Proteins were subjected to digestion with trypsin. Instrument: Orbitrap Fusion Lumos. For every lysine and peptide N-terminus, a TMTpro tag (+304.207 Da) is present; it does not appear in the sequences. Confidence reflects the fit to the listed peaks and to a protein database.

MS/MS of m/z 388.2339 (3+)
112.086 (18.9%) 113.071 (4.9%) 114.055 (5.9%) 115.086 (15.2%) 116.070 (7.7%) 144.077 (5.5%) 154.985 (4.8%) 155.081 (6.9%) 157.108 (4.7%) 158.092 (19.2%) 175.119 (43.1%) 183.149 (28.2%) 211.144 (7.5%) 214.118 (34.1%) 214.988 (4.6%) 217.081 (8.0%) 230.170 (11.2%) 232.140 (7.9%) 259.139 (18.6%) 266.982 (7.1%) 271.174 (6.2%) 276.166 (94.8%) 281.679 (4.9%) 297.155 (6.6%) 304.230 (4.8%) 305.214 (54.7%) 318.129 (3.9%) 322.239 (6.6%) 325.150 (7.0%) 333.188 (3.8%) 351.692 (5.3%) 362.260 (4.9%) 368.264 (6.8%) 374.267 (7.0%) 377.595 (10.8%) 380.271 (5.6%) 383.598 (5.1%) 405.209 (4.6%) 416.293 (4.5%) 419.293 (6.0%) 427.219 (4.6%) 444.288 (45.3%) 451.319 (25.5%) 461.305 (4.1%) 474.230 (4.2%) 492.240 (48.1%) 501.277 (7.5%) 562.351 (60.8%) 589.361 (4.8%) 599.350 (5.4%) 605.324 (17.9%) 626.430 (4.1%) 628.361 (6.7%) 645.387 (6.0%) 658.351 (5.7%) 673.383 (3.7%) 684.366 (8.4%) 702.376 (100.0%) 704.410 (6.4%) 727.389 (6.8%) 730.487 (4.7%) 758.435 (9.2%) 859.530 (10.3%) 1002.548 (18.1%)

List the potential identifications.
RPISETR (good, 90%); RPLSETR (speculative, 10%)
The sequence fits with Ile and with Leu.

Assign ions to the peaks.
immonium R-NH3 at 112.086; y1-H2O at 157.108; y1-NH3 at 158.092; y1 at 175.119; y2-NH3 at 259.139; b2-NH3^2 at 271.174; y2 at 276.166; intact tag at 305.214; internal-SET at 318.129; y6^2 at 351.692; y3 at 405.209; internal-PISE at 427.219; y4-H2O at 474.230; y4 at 492.240; y5 at 605.324; y6-H2O at 684.366; y6 at 702.376

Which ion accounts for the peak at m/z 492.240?
m/z 492.240 corresponds to y4, i.e. the last 4 residues (SETR), charge 1+.

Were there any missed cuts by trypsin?
No, none.